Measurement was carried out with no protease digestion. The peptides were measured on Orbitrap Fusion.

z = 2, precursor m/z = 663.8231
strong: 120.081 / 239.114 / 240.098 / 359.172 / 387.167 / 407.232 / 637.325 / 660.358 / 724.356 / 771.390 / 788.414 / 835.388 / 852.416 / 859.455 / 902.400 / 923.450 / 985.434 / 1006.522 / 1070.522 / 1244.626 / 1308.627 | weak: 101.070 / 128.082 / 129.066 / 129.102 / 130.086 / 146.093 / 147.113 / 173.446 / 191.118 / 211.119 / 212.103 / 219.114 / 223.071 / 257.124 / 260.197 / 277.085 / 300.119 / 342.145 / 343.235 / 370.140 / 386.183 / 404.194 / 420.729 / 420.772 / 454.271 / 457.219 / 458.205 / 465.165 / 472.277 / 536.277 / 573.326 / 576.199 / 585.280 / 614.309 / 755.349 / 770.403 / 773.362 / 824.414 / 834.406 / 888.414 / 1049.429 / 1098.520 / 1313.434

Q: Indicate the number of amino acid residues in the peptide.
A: 11 residues.

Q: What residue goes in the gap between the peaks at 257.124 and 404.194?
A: For a gap of 147.070, the match is phenylalanine (F), with residue mass 147.068.

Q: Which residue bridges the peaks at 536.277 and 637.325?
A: A residue mass of 101.048, that of threonine (T), matches the observed gap of 101.048.

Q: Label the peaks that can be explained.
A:
147.113	y1 +K
260.197	y2 +L
407.232	y3 +M(+15.99)
536.277	y4 +E
637.325	y5 +T
724.356	y6 +S
852.416	y7 +Q
923.450	y8 +A
1070.522	y9 +F
257.124	b2 +QQ
404.194	b3 +F
129.102	y1-H2O
130.086	y1-NH3
343.235	y3-CH4SO
472.277	y4-CH4SO
573.326	y5-CH4SO
660.358	y6-CH4SO
788.414	y7-CH4SO
834.406	y7-H2O
835.388	y7-NH3
859.455	y8-CH4SO
1006.522	y9-CH4SO
239.114	b2-H2O
240.098	b2-NH3
386.183	b3-H2O
387.167	b3-NH3
457.219	b4-H2O
458.205	b4-NH3
585.280	b5-H2O
773.362	b7-H2O
902.400	b8-H2O
1049.429	b9-H2O
101.070	a1
191.118	internal FA-CO
219.114	internal FA
277.085	internal EM(+15.99)
465.165	internal STEM(+15.99)
120.081	immonium F

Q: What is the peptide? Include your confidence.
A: QQFAQSTEM(+15.99)LK (confidence 99%)

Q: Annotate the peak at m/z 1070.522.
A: m/z 1070.522, ion y9, the last 9 residues (FAQSTEMLK), charge 1+.

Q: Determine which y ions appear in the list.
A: y1, y2, y3, y4, y5, y6, y7, y8 and y9.

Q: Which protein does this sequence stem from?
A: CXXC-type zinc finger protein 5 (CXXC5, Q7LFL8), residues 163 to 173.